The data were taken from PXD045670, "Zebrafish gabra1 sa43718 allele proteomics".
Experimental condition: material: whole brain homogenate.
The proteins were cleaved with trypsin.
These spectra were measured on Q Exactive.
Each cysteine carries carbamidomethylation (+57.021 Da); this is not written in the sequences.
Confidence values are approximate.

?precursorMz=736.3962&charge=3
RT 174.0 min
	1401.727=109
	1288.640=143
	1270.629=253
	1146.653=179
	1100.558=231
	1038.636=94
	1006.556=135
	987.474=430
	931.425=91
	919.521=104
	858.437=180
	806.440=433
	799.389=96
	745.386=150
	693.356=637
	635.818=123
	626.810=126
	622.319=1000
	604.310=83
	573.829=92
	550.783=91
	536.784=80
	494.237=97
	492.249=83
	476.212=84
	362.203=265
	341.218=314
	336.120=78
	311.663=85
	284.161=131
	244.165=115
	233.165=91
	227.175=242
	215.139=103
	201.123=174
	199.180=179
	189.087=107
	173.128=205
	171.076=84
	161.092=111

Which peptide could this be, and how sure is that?
TSLEGRVDELTSLLAPYSQK, 0.90

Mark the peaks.
a2 161.092
b2-H2O 171.076
internal-SL-CO 173.128
b2 189.087
internal-LL-CO 199.180
internal-SL 201.123
internal-LT 215.139
internal-LL 227.175
b3-H2O 284.161
y5 2+ 311.663
y3 362.203
internal-PYSQ 476.212
b9 2+ 494.237
b10 2+ 550.783
y5-H2O 604.310
y5 622.319
b12-H2O 2+ 635.818
y6 693.356
y7 806.440
b8 858.437
y8 919.521
b9 987.474
y9 1006.556
b10 1100.558
b12-H2O 1270.629
b12 1288.640
b13 1401.727

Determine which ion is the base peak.
At m/z 622.319: y5, corresponding to the last 5 residues (PYSQK), charge 1+.

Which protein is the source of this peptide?
Apolipoprotein Eb (apoeb, O42364), residues 239 to 258.